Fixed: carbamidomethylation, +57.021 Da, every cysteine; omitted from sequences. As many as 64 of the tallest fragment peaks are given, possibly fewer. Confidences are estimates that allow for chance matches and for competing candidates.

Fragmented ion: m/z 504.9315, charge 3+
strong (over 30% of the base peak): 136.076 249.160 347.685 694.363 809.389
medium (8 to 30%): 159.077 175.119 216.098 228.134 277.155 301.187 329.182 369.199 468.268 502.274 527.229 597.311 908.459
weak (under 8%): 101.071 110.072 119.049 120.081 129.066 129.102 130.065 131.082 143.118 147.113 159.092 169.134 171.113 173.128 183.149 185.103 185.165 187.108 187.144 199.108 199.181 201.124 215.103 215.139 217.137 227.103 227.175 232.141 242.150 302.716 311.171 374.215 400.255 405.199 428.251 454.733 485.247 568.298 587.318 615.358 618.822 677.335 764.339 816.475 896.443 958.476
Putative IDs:
  YLTGGLVDPEVHGR [very strong, 99%]
Modifications: none
Molecular formula: C67H105N19O21
Monoisotopic mass: 1511.7732 Da
Share of listed intensity explained: 81%
Bond coverage: 10 of 13
Protein match: Desmoplakin (DSP, P15924)
Matched peaks: immonium Y 136.076; y6 694.363; a2 249.160; y7 809.389; y6(2+) 347.685; int(TGG) 216.098; y8 908.459; y3 369.199; b2 277.155; y4 468.268; int(LTGG) 329.182; y9-H2O(2+) 502.274; int(GGL) 228.134; int(TG) 159.077; y1 175.119; y5 597.311; y2 232.141; immonium H 110.072; y7(2+) 405.199; int(GL-CO) 143.118; int(GL) 171.113; int(PE) 227.103; int(LT-CO) 187.144; int(PE-CO) 199.108; y11(2+) 568.298; int(LT) 215.139; int(VD-CO) 187.108; y8(2+) 454.733; int(VD) 215.103; int(TG-CO) 131.082; y3(2+) 185.103; y6-NH3 677.335; b6-H2O 587.318; y12(2+) 618.822

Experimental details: Sample source (organism): Homo sapiens. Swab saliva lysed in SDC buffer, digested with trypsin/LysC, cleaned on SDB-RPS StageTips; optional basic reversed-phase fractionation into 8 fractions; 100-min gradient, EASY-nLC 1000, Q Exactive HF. The experiment used HCD for fragmentation.